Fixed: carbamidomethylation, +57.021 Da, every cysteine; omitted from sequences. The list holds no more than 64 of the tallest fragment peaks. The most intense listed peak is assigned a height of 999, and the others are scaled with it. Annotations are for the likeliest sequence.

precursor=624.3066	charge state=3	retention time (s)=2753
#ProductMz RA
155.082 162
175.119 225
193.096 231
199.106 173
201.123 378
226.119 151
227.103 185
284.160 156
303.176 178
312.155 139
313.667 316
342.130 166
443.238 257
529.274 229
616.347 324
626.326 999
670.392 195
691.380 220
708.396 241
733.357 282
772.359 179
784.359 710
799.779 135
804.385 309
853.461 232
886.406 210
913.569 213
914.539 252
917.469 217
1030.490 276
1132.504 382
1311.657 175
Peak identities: 175.119 y1+, 303.176 y2+, 529.274 y4+, 626.326 y5+, 313.667 y5++, 853.461 y7+, 443.238 b5+, 784.359 b8+, 1132.504 b11+, 199.106 internal TP, 227.103 internal PE, 342.130 internal PED
Best candidate: RGGATPEDFSNLPPEQR [almost certain]
Modified residues: none; Molecular formula: C79H123N25O28; Matched intensity: 48%

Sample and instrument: The sample originates from Homo sapiens. The protease here was trypsin. Spectra were acquired by HCD fragmentation; the instrument was Orbitrap Fusion Lumos.